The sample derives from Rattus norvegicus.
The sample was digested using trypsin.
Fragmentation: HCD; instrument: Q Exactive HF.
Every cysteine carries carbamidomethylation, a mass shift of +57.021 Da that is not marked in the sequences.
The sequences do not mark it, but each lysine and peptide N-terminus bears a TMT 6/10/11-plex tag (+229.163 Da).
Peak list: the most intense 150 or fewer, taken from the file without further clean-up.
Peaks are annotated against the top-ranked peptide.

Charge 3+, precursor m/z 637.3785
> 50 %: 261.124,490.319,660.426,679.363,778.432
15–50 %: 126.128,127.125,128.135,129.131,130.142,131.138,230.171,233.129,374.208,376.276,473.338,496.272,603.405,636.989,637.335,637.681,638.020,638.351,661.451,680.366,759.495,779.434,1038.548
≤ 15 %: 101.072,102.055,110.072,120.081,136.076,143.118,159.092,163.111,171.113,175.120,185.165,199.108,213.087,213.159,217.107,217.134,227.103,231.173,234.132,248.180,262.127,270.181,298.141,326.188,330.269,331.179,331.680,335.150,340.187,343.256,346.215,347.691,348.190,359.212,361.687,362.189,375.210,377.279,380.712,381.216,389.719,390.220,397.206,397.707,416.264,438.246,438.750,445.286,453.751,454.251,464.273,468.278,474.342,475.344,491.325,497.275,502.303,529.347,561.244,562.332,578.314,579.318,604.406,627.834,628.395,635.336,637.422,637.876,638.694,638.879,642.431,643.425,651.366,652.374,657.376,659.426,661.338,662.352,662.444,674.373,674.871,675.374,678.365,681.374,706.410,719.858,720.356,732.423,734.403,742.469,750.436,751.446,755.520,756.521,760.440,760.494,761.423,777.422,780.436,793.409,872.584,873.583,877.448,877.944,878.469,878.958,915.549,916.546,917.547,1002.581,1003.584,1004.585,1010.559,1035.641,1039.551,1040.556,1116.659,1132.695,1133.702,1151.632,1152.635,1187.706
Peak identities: 376.276 -> y1, 490.319 -> y2, 603.405 -> y3, 660.426 -> y4, 759.495 -> y5, 872.584 -> y6, 1035.641 -> y7, 1132.695 -> y8, 464.273 -> b2, 578.314 -> b3, 679.363 -> b4, 778.432 -> b5, 1038.548 -> b7, 1151.632 -> b8, 742.469 -> y5-NH3, 651.366 -> a4, 750.436 -> a5, 1010.559 -> a7, 143.118 -> int GI-CO, 171.113 -> int GI, 185.165 -> int IV-CO, 213.159 -> int IV, 233.129 -> int PY-CO, 261.124 -> int PY, 270.181 -> int IVG, 374.208 -> int PYI, 120.081 -> immonium F, 136.076 -> immonium Y, 230.171 -> intact tag, 126.128 -> reporter ion, 127.125 -> reporter ion, 128.135 -> reporter ion, 129.131 -> reporter ion, 130.142 -> reporter ion, 131.138 -> reporter ion, 231.173 -> intact tag M+1, 234.132 -> int PY-CO M+1, 262.127 -> int PY M+1, 375.210 -> int PYI M+1, 377.279 -> y1 M+1, 491.325 -> y2 M+1, 579.318 -> b3 M+1, 604.406 -> y3 M+1, 652.374 -> a4 M+1, 680.366 -> b4 M+1, 681.374 -> b4 M+2, 751.446 -> a5 M+1, 760.494 -> y5 M+1, 779.434 -> b5 M+1, 780.436 -> b5 M+2, 873.583 -> y6 M+1, 1039.551 -> b7 M+1, 1040.556 -> b7 M+2, 1133.702 -> y8 M+1, 1152.635 -> b8 M+1
Proposed sequence: SFNTVPYIVGINK [99%]
Chemical formula: C84[13C]8H146N18[15N]2O23 | Theoretical neutral mass: 1909.1079 Da | Error: +3.0 ppm | Matched intensity: 61% | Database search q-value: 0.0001 | Measured neutral mass: 1909.114 Da
Another precursor seems to contribute: EHPEALSCLLLQLR, 3+, precursor 636.69. Ions: 175.120 -> y1, 416.264 -> y3, 496.272 -> b2, 529.347 -> y4, 642.431 -> y5, 755.520 -> y6, 793.409 -> b5, 915.549 -> y7, 1002.581 -> y8